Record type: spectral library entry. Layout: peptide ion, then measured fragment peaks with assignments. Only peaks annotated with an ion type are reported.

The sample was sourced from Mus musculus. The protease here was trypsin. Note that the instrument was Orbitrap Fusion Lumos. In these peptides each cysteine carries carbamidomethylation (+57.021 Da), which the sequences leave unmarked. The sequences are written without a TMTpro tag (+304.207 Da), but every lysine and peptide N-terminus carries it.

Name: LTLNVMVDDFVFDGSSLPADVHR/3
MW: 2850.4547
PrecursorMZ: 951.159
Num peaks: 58
110.071 118 imm(H)
120.081 230 imm(F)
158.092 22 y1-NH3
169.097 23 internal PA
175.119 220 y1
183.149 29 internal LP-CO
201.123 22 internal SL
203.121 56 internal VM-CO
211.144 24 internal LP
214.119 19 internal NV
215.102 34 internal VD
219.149 33 internal FV-CO
228.134 38 internal LN
231.116 59 internal VM
235.107 20 internal DF-CO
237.134 23 internal VH
247.144 18 internal FV
263.102 36 internal DF
284.125 92 internal PAD
295.151 44 y2-NH3
305.214 87 cleaved tag
312.178 49 y2
330.129 57 internal VDD
346.143 34 internal MVD
378.129 36 internal DDF
390.304 58 a1
394.219 34 y3-NH3
411.246 285 y3
418.298 158 b1
461.170 50 internal MVDD
501.335 45 b2-H2O
519.346 180 b2
520.251 52 internal PADVH
526.274 24 y4
597.311 18 y5
614.417 26 b3-H2O
632.430 181 b3
677.336 42 y6-NH3
694.363 345 y6
718.477 38 a4
746.473 999 b4
807.448 77 y7
817.545 65 a5
845.541 818 b5
894.478 92 y8
976.581 322 b6
981.511 65 y9
1020.523 18 y10-H2O
1021.507 30 y10-NH3
1038.532 326 y10
1075.650 34 b7
1153.558 140 y11
1190.676 50 b8
1282.615 25 y12-H2O
1283.602 18 y12-NH3
1300.627 257 y12
1305.703 129 b9
1399.696 57 y13
P(correct): 0.99